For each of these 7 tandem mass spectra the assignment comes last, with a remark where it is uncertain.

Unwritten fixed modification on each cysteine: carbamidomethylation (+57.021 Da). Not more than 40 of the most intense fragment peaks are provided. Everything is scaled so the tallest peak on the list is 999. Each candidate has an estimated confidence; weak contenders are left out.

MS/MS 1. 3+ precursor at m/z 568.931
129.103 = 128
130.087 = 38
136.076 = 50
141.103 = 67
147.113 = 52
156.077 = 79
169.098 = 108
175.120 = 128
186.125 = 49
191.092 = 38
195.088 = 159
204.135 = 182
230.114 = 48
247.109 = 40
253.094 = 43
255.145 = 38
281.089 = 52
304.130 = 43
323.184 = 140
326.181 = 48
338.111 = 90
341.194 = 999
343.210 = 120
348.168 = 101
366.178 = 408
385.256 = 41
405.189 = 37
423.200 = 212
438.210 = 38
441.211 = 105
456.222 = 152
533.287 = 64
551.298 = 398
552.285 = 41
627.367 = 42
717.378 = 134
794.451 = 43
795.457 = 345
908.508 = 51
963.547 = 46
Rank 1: unidentified
Precursor neutral mass: 1703.771 Da

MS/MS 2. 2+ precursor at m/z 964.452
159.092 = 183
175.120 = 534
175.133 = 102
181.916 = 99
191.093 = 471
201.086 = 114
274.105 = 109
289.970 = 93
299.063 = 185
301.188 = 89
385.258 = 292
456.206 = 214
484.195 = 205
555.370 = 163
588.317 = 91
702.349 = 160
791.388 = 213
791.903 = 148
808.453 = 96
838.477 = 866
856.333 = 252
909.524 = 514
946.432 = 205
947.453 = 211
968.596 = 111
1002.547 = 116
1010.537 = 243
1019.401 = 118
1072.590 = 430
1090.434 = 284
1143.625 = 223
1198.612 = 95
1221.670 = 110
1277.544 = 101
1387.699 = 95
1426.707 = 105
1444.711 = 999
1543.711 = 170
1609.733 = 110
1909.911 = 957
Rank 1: CGAGHGDEAYAPGEGIPLR isolated at M+1 - 90%
Matched intensity: 46%
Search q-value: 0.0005
Protein match: Sporulation protein YjcA (yjcA, A0ABY3ZEW7)
Position in protein: 30-48
Precursor neutral mass: 1926.889 Da (M+1 peak)
Annotated peaks: 175.12: y1 +R, 385.26: y3 +PL, 555.37: y5 +GI, 838.48: y8 +PGE, 909.52: y9 +A, 1072.59: y10 +Y, 1143.63: y11 +A, 1387.70: y13 +DE, 1444.71: y14 +G, 791.39: y15^2 +H, 1426.71: y14-H2O, 201.09: internal EA

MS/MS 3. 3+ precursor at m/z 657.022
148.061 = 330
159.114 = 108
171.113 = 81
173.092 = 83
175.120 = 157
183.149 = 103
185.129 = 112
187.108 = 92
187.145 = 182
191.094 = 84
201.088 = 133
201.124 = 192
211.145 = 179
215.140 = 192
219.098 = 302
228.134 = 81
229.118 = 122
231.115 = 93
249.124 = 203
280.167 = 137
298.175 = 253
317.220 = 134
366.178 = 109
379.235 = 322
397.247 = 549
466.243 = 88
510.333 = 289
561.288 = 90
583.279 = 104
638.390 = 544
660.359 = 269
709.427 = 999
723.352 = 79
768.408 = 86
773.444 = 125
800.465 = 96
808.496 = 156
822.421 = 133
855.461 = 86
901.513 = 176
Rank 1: (+26)-IASVLQAVGATLDAEATLAE - 40% or other - 60%
Precursor neutral mass: 1968.044 Da
Annotated peaks: 148.06: y1 +E, 219.10: y2 +A, 211.15: b2 +(+26)-IA, 298.18: b3 +S, 397.25: b4 +V, 510.33: b5 +L, 638.39: b6 +Q, 709.43: b7 +A, 808.50: b8 +V, 201.09: y2-H2O, 280.17: b3-H2O, 379.24: b4-H2O, 183.15: a2, 159.11: internal SV-CO, 171.11: internal AV, 173.09: internal AT, 185.13: internal LA, 187.11: internal SV, 187.15: internal TL-CO, 201.12: internal LD-CO, 215.14: internal TL, 228.13: internal AVG, 229.12: internal LD

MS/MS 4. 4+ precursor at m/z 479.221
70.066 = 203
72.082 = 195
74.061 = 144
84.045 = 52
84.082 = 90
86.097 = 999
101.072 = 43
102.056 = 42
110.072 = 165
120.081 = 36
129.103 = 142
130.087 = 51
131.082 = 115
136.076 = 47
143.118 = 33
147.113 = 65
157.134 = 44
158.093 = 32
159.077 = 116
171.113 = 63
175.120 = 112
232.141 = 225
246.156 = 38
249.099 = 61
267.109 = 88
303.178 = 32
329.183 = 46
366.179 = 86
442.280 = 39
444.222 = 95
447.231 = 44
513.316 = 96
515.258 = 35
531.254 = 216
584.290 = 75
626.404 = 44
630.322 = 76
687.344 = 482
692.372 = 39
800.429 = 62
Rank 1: EHAM(ox)GSTMN(deam)GIALHGNTR - 50% or other - 50%
Precursor neutral mass: 1912.855 Da
Annotated peaks: 175.12: y1 +R, 447.23: y4 +GNT, 584.29: y5 +H, 267.11: b2 +EH, 158.09: y1-NH3, 249.10: b2-H2O, 102.06: a1, 74.06: Imm-T, 84.05: Imm-E-H2O, 86.10: Imm-L/I, 110.07: Imm-H

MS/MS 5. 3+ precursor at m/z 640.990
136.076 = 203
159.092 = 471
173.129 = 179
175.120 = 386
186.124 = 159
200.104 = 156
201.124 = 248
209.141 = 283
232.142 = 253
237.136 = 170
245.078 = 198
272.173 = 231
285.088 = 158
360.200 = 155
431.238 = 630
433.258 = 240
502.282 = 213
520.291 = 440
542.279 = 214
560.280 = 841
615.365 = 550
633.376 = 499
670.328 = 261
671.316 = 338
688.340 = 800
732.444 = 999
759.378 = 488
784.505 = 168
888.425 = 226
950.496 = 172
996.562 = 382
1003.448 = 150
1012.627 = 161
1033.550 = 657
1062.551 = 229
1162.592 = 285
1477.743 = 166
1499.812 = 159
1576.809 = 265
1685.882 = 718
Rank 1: (+26)-LGVHSLVWDEAQEAQGR - 85% or other - 15%
Matched intensity: 75%
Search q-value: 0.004
Protein match: Catalase (katE, A0ABY3ZCM1)
Position in protein: 239-255
Precursor neutral mass: 1919.948 Da
Annotated peaks: 175.12: y1 +R, 232.14: y2 +G, 360.20: y3 +Q, 431.24: y4 +A, 560.28: y5 +E, 688.34: y6 +Q, 759.38: y7 +A, 888.43: y8 +E, 1003.45: y9 +D, 433.26: b4, 520.29: b5 +S, 633.38: b6 +L, 732.44: b7 +V, 1033.55: b9 +WD, 1162.59: b10 +E, 670.33: y6-H2O, 671.32: y6-NH3, 502.28: b5-H2O, 615.37: b6-H2O, 173.13: internal SL-CO, 200.10: internal AQ, 201.12: internal SL, 209.14: internal VH-CO, 237.14: internal VH, 245.08: internal DE, 159.09: Imm-W

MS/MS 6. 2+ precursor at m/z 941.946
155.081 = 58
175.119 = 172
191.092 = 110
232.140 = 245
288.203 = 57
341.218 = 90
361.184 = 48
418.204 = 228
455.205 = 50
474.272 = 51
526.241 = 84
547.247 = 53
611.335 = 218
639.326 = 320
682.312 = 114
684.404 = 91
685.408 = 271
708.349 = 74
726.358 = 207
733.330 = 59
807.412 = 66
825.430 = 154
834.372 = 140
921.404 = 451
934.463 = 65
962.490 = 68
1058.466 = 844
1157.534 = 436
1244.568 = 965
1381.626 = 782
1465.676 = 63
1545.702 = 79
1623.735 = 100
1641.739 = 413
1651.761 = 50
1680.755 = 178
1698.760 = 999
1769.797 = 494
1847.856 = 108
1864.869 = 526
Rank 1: IAGPYHSVHSTWEGEGR - 99%
Matched intensity: 84%
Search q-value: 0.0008
Protein match: Aminopeptidase N (pepN5, A0ABY3Z653)
Position in protein: 195-211
Precursor neutral mass: 1881.877 Da
Cleavage: one end was not made by the enzyme
Annotated peaks: 175.12: y1 +R, 232.14: y2 +G, 361.18: y3 +E, 418.20: y4 +G, 547.25: y5 +E, 733.33: y6 +W, 834.37: y7 +T, 921.40: y8 +S, 1058.47: y9 +H, 1157.53: y10 +V, 1244.57: y11 +S, 1381.63: y12 +H, 1641.74: y14 +PY, 1698.76: y15 +G, 1769.80: y16 +A, 639.33: b6, 726.36: b7 +S, 825.43: b8 +V, 962.49: b9 +H, 1465.68: b13, 1651.76: b15 +GE, 682.31: y12-H2O^2, 1623.74: y14-H2O, 1680.76: y15-H2O, 708.35: b7-H2O, 807.41: b8-H2O, 611.34: a6, 155.08: internal GP, 455.21: internal GPYH

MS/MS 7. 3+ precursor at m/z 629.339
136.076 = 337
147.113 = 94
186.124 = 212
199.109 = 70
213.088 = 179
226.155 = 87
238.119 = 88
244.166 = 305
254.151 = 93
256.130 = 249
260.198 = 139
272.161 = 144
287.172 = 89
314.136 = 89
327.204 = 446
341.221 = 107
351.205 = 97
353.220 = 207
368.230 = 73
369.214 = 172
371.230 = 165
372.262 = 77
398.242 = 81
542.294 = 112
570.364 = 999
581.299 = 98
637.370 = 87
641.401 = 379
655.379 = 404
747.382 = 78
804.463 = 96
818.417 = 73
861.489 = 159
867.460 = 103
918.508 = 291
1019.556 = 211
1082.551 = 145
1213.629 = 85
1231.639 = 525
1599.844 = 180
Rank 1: TGKPGTLPDTGGYAPTKPK - 99%
Matched intensity: 88%
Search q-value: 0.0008
Protein match: phospholipase C (plcN1, A0ABY3YUT3)
Position in protein: 461-479
Precursor neutral mass: 1884.995 Da
Annotated peaks: 147.11: y1 +K, 244.17: y2 +P, 372.26: y3 +K, 570.36: y5 +PT, 641.40: y6 +A, 804.46: y7 +Y, 861.49: y8 +G, 918.51: y9 +G, 1019.56: y10 +T, 1231.64: y12 +PD, 1599.84: y16, 287.17: b3 +TGK, 542.29: b6 +PGT, 655.38: b7 +L, 867.46: b9 +PD, 1082.55: b12 +TGG, 226.16: y2-H2O, 1213.63: y12-H2O, 637.37: b7-H2O, 186.12: internal GK, 199.11: internal PT, 213.09: internal PD, 238.12: internal PGT-H2O, 254.15: internal GTL-H2O, 256.13: internal PGT, 272.16: internal GTL, 314.14: internal PDT, 327.20: internal PTK, 369.21: internal PGTL, 398.24: internal APTK, 581.30: internal PGTLPD, 136.08: Imm-Y

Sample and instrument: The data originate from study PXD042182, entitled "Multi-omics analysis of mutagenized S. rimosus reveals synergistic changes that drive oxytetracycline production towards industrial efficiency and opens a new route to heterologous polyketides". Source organism: Streptomyces rimosus subsp. rimosus. Multi-omics comparison of wild-type Streptomyces rimosus with a classical-mutagenesis oxytetracycline hyperproducer, and a derivative in which the oxytetracycline cluster was deleted, grown in mannitol minimal medium. Label-free proteomes were taken during the oxytetracycline production phase (24 h) in biological triplicates. The runs here are MaxQuant peak-list partitions that each contain spectra from all samples. Cleaved with trypsin. Instrument: Q Exactive HF. Multiply charged fragments may be listed at their singly charged m/z, since the data were charge-deconvoluted.